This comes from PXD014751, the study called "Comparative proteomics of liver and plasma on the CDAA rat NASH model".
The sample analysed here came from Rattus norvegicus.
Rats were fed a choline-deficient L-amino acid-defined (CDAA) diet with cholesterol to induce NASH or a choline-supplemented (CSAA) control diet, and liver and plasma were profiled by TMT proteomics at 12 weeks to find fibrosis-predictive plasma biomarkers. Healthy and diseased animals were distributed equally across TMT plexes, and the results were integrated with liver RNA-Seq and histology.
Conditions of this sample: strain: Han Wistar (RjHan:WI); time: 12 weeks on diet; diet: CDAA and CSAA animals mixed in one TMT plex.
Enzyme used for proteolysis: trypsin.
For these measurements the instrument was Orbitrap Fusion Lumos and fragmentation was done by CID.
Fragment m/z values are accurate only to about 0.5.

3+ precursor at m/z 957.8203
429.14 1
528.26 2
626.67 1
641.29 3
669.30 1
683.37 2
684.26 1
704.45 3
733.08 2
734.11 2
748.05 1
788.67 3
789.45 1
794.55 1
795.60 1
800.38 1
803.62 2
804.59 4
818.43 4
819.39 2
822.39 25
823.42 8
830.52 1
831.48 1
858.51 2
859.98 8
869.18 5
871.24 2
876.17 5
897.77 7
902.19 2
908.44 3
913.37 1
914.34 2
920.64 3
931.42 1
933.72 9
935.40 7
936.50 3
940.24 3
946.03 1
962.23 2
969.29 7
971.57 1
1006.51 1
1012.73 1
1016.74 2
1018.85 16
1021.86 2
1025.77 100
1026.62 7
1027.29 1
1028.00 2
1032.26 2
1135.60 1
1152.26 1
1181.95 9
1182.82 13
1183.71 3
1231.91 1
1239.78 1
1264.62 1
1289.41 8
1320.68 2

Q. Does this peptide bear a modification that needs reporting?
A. Yes, report a TMT 6/10/11-plex tag on the N-terminus and a TMT 6/10/11-plex tag on K3.

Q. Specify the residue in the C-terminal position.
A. It is tyrosine (Y).

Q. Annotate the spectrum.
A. 704.45 (b8 2+); 804.59 (b10 2+); 822.39 (y7); 823.42 (y7 M+1); 859.98 (b11-H2O 2+); 869.18 (b11 2+); 933.72 (b12 2+); 935.40 (y8); 936.50 (y8 M+1); 969.29 (b13 2+); 1025.77 (b14 2+); 1181.95 (b17 2+); 1289.41 (b19 2+)

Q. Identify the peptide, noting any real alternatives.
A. [+229.1629]-GTK[+229.1629]QEEFESIEEALPDTDVLY
Probability correct: 99%

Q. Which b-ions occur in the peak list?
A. b8, b10, b11, b12, b13, b14, b17 and b19.

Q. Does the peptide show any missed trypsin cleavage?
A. The number of missed sites is 1: after K3.

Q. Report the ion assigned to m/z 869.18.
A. The signal at m/z 869.18 is annotated b11 2+: the first 11 residues (GTKQEEFESIE), charge 2+.

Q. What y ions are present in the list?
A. y7 and y8.